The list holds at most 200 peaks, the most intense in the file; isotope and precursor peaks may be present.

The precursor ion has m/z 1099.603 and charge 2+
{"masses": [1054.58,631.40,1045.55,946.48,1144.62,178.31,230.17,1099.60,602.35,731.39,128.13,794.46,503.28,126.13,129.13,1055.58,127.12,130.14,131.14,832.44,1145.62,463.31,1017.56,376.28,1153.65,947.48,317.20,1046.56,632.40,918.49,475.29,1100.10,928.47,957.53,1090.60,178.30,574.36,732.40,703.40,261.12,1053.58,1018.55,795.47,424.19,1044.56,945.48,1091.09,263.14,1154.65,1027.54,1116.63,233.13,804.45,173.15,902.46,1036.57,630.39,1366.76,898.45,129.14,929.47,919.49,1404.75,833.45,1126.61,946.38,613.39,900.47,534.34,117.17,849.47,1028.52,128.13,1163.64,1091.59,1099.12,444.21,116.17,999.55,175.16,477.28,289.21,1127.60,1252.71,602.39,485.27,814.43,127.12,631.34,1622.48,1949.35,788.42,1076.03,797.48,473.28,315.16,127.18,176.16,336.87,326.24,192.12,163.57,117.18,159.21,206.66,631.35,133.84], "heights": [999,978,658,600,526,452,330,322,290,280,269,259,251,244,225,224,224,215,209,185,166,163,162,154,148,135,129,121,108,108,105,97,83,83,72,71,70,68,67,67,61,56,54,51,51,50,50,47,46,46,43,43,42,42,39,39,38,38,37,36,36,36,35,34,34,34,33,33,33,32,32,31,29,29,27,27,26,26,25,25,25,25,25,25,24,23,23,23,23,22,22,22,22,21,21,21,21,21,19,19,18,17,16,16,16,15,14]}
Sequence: [TMT6plex]-SWVETNVVPYYPASK[TMT6plex]
Reliability: very strong, 99%
Next best: n/a
Modifications: a TMT 6/10/11-plex tag on the N-terminus and a TMT 6/10/11-plex tag on K15 | Formula: C98[13C]8H158N20[15N]2O28 | Share of listed intensity explained: 87% | Precursor neutral mass: 2197.191 Da | Residues whose order the peaks leave open: none
What each peak is:
126.13	tag reporter
127.12	tag reporter
127.12	tag reporter
128.13	tag reporter
128.13	tag reporter
129.13	tag reporter
129.14	tag reporter
130.14	tag reporter
131.14	tag reporter
230.17	whole tag
233.13	internal PY-CO
261.12	internal PY
289.21	a1
315.16	internal TNV
317.20	b1
376.28	y1
424.19	internal PYY
444.21	internal VETN
463.31	y2
475.29	a2
485.27	b2-H2O
503.28	b2
534.34	y3
574.36	a3
602.35	b3
613.39	y4-H2O
631.40	y4
632.40	y4 isotope
703.40	a4
731.39	b4
732.40	b4 isotope
794.46	y5
795.47	y5 isotope
804.45	a5
814.43	b5-H2O
832.44	b5
833.45	b5 isotope
918.49	a6
919.49	a6 isotope
928.47	b6-H2O
929.47	b6-H2O isotope
946.48	b6
947.48	b6 isotope
957.53	y6
1017.56	a7
1027.54	b7-H2O
1028.52	b7-NH3
1036.57	y7-H2O
1045.55	b7
1046.56	b7 isotope
1054.58	y7
1055.58	y7 isotope
1090.60	precursor-H2O^2
1091.09	precursor-NH3^2
1091.59	precursor-NH3^2 isotope
1099.60	precursor^2
1100.10	precursor^2 isotope
1116.63	a8
1126.61	b8-H2O
1127.60	b8-NH3
1144.62	b8
1145.62	b8 isotope
1153.65	y8
1154.65	y8 isotope
1252.71	y9
1366.76	y10
1404.75	b10

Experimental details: Organism(s): Arabidopsis thaliana. enzyme=trypsin. The spectra come from Orbitrap Fusion Lumos, and fragmentation was by HCD.